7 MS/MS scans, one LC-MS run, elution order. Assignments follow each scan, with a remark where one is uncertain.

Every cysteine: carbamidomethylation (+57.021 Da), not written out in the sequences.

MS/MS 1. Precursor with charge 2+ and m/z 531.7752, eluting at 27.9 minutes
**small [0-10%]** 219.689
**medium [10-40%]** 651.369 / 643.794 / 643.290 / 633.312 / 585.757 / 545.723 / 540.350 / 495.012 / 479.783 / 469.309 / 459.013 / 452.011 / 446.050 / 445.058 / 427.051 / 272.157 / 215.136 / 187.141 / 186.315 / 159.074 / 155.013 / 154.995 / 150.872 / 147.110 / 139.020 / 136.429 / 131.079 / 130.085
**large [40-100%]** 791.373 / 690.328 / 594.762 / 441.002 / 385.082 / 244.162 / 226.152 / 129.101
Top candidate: SAITGGSSSAPK (good, 95%)
Modifications: none
Elemental formula: C43H75N13O18
Order not shown by the fragments: S1-A2, G6-A10
Peak identities: 129.10 -> y1-H2O+ | 130.09 -> y1-NH3+ | 131.08 -> a2+ | 147.11 -> y1+ | 159.07 -> b2+ | 226.15 -> y2-H2O+ | 244.16 -> y2+ | 272.16 -> b3+ | 633.31 -> y7+ | 643.29 -> b8-H2O+ | 690.33 -> y8+ | 791.37 -> y9+

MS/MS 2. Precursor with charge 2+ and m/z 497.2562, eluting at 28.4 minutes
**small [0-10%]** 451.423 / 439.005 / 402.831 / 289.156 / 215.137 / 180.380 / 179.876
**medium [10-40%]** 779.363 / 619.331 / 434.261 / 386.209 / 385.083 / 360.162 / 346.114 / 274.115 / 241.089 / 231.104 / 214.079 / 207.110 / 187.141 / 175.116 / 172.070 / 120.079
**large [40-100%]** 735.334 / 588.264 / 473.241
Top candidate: not identified

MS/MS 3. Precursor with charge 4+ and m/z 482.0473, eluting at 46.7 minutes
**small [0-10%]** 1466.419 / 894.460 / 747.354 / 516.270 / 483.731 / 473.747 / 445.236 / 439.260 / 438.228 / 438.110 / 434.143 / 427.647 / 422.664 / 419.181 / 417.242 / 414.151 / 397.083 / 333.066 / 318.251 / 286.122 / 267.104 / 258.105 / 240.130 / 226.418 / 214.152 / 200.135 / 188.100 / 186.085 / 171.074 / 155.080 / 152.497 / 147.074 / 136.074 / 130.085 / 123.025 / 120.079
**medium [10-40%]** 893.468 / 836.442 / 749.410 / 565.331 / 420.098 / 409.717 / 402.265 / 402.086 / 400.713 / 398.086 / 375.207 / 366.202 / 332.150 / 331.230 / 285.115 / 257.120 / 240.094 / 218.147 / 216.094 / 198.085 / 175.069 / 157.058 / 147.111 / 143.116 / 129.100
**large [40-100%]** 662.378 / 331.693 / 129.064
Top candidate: no confident match

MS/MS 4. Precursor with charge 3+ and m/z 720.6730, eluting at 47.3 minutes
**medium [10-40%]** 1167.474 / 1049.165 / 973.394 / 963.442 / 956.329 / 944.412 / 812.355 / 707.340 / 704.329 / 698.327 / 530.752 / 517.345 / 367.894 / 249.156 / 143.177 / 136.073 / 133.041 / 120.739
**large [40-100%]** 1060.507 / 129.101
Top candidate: RGASYYNCKPGAQANPYSR (tentative, 60%)
Peak identities: 133.04 -> immonium C(cam) | 136.07 -> immonium Y | 530.75 -> y10++ | 698.33 -> b6+ | 707.34 -> y6+ | 812.36 -> b7+ | 963.44 -> y9+ | 1060.51 -> y10+

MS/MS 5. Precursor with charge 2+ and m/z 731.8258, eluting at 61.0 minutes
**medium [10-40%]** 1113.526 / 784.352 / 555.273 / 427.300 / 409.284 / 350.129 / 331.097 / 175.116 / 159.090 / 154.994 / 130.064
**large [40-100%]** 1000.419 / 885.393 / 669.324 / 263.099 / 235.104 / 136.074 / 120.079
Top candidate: FDSLDTDGGPGPER (good, 95%); FDSLDSEGGPGPER (speculative, 5%)
Modifications: none
Elemental formula: C61H91N17O25
Order not shown by the fragments: F1-D2, G8-E13
Peak identities, assuming the first: 120.08 -> immonium F | 175.12 -> y1+ | 235.10 -> a2+ | 263.10 -> b2+ | 350.13 -> b3+ | 669.32 -> y7+ | 784.35 -> y8+ | 885.39 -> y9+ | 1000.42 -> y10+

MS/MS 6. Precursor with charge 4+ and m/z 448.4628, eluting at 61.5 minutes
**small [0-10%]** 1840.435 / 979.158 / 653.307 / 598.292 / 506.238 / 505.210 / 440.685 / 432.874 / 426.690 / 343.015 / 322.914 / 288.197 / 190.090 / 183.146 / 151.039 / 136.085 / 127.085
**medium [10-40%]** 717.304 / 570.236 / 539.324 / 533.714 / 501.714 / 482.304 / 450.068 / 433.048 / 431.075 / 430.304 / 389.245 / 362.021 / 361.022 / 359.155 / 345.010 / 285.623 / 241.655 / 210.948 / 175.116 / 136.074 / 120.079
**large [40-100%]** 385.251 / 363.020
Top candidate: RM[+15.9949]EHFYEGADGPPLR (firm, 98%)
Modifications: oxidation on M2
Elemental formula: C78H115N23O24S
Order not shown by the fragments: R1-H4, A9-D10
Peak identities: 120.08 -> immonium F | 136.07 -> immonium Y | 175.12 -> y1+ | 241.66 -> y4++ | 285.62 -> b4++ | 288.20 -> y2+ | 359.16 -> b5++ | 385.25 -> y3+ | 440.69 -> b6++ | 482.30 -> y4+ | 505.21 -> b7++ | 506.24 -> b4-CH4SO+ | 533.71 -> b8++ | 539.32 -> y5+ | 570.24 -> b4+ | 653.31 -> b5-CH4SO+ | 717.30 -> b5+

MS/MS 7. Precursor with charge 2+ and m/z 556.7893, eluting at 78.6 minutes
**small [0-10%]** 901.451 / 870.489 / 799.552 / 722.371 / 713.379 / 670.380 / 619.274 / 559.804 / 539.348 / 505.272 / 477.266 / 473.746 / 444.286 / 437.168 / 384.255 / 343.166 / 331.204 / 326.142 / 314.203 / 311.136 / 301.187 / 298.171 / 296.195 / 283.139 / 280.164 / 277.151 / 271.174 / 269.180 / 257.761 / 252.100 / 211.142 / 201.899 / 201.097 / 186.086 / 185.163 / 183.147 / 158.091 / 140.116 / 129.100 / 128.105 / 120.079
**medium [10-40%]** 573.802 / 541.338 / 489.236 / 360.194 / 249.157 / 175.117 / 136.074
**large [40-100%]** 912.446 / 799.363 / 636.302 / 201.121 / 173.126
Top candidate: SIIYFEGQR (good, 95%)
Modifications: none
Elemental formula: C51H77N13O15
Order not shown by the fragments: S1-I2, G7-Q8
Peak identities: 120.08 -> immonium F | 136.07 -> immonium Y | 158.09 -> y1-NH3+ | 173.13 -> a2+ | 175.12 -> y1+ | 186.09 -> int(GQ) | 201.12 -> b2+ | 249.16 -> int(IY-CO) | 277.15 -> int(IY) | 283.14 -> int(YF-CO) | 296.20 -> b3-H2O+ | 311.14 -> int(YF) | 314.20 -> b3+ | 343.17 -> y3-NH3+ | 360.19 -> y3+ | 477.27 -> b4+ | 489.24 -> y4+ | 619.27 -> y5-NH3+ | 636.30 -> y5+ | 799.36 -> y6+ | 912.45 -> y7+

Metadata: Experimental condition: organism: Nicotiana benthamiana. enzyme=trypsin. The peptide ions were fragmented by HCD; the mass spectrometer was Orbitrap Exploris 480.